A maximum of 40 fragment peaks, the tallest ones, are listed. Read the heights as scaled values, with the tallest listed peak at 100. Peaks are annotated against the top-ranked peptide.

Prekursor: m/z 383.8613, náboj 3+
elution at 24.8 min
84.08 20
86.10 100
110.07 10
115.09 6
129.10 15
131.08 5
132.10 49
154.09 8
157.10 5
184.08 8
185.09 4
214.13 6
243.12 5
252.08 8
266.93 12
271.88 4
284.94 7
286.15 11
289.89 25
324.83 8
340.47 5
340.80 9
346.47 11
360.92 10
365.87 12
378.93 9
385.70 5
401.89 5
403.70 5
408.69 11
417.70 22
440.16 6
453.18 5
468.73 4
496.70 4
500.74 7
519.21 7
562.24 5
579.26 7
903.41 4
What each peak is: immonium K-NH3 = 84.08; immonium L/I = 86.10; y1 = 132.10; int. SP-CO = 157.10; int. SP = 185.09; b2 = 286.15; b7-H2O 2+ = 408.69; b7 2+ = 417.70; b9-H2O 2+ = 500.74; b4 = 562.24
Leading candidate: REM[Oxidation]EKGSPSL (90%)
Modified residues: oxidation on M3
Calculated mass: 1148.5496 Da
Mass error: +10.9 ppm
Matched intensity: 50%
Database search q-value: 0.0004
Species: Homo sapiens
Neutral mass: 1148.562 Da
Residues whose order the peaks leave open: R1-E2, M3-E4, K5-S7, P8-S9

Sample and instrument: The biological source of the sample is Homo sapiens. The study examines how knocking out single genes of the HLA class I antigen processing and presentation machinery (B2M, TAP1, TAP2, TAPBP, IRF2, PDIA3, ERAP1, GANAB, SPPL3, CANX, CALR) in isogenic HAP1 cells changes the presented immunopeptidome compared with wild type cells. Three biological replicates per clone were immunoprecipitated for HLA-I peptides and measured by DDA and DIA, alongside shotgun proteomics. Conditions of this sample: strain: HAP1; material: cultured cells; extract: HLA class I immunopeptides (W6/32 immunoprecipitation). No protease was added before measurement. Mass spectrometer: Q Exactive HF. Fragmentation method: HCD.